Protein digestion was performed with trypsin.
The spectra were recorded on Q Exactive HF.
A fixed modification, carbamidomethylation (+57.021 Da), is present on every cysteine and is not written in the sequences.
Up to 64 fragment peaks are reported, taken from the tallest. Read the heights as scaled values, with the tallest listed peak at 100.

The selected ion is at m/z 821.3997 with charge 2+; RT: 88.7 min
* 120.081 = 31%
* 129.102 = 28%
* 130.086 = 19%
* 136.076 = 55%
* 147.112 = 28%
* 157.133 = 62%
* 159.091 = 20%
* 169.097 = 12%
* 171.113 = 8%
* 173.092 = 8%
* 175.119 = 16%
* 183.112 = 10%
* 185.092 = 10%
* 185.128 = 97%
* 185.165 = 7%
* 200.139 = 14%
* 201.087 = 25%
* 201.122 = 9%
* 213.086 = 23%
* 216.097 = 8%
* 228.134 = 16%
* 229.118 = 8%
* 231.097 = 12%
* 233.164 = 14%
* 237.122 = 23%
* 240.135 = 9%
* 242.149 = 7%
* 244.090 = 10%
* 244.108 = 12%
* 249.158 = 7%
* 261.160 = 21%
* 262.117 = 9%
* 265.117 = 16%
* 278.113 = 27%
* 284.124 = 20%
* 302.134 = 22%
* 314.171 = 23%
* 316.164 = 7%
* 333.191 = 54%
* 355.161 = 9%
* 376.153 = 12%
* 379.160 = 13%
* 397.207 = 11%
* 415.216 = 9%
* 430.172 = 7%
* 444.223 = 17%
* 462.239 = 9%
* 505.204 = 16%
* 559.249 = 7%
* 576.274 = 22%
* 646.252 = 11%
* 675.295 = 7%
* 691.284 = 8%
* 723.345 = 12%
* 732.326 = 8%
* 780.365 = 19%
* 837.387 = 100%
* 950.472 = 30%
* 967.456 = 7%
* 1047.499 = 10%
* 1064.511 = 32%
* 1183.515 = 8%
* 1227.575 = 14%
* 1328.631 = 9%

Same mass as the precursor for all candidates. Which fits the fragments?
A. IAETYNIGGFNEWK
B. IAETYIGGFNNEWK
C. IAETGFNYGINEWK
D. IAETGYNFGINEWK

IAETYNIGGFNEWK, listed as A. Ion types: b and y; matched: 14 for A, 11 for B, 9 for C and 9 for D.

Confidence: 99%
Assignments: imm(F) at 120.081, y1-H2O at 129.102, y1-NH3 at 130.086, imm(Y) at 136.076, y1 at 147.112, a2 at 157.133, imm(W) at 159.091, internal IG at 171.113, internal AE-CO at 173.092, b2 at 185.128, internal NI-CO at 200.139, internal AE at 201.087, internal ET-H2O at 213.086, internal NI at 228.134, internal ET at 231.097, internal TY-CO at 237.122, internal FN at 262.117, internal TY at 265.117, internal YN at 278.113, internal AET-H2O at 284.124, internal AET at 302.134, b3 at 314.171, y2-NH3 at 316.164, y2 at 333.191, internal TYN at 379.160, b4-H2O at 397.207, b4 at 415.216, internal NEW at 430.172, y3-H2O at 444.223, y3 at 462.239, y4-NH3 at 559.249, y4 at 576.274, b6-NH3 at 675.295, y5 at 723.345, y6 at 780.365, y7 at 837.387, y8 at 950.472, y9 at 1064.511, y10 at 1227.575, y11 at 1328.631